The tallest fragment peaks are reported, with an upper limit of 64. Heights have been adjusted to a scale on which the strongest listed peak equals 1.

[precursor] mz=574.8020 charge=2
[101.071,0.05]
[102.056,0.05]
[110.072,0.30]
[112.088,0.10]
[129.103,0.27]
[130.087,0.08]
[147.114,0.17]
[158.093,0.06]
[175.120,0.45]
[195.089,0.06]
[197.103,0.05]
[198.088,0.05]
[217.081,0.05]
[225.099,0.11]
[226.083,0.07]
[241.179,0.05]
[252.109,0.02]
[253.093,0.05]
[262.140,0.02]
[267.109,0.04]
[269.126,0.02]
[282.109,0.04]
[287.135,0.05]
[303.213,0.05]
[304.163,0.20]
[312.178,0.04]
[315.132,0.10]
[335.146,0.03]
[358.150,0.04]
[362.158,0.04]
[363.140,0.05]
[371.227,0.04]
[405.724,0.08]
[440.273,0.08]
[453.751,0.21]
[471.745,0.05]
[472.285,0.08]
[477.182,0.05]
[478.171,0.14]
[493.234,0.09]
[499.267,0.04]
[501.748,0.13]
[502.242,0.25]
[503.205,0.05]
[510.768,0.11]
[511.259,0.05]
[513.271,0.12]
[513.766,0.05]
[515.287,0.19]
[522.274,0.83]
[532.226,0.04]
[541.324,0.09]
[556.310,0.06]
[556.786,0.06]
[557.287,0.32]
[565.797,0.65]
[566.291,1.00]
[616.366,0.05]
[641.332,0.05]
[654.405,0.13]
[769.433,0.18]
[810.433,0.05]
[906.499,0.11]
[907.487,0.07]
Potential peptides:
1. QNHDLTHRK - 99%
Modifications: none
Mass error: +4.2 ppm
Share of listed intensity explained: 52%
Cleavages seen: 8 of 8
Protein match: Ashwin (C2orf49, Q9BVC5)
Location: 173-181
Taxon: Homo sapiens
Residues the ladder does not order: none
Identified fragments: a1 (101.071) | Imm-H (110.072) | Imm-R-NH3 (112.088) | y1-H2O (129.103) | y1-NH3 (130.087) | y1 (147.114) | b2-H2O (225.099) | b2-NH3 (226.083) | internal NH (252.109) | internal HD (253.093) | y2 (303.213) | b3-H2O (362.158) | b3-NH3 (363.140) | y3 (440.273) | y7++ (453.751) | b4-H2O (477.182) | b4-NH3 (478.171) | b8-NH3++ (493.234) | b8++ (501.748) | y8++ (510.768) | y4 (541.324) | prec-H2O++ (565.797) | prec-NH3++ (566.291) | y5 (654.405) | y6 (769.433) | y7 (906.499)

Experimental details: The sample was prepared from Homo sapiens. Sample details: material: cell line; clinical group: cervical cancer; strain: ME180C13. The protease used was trypsin. These are HCD spectra.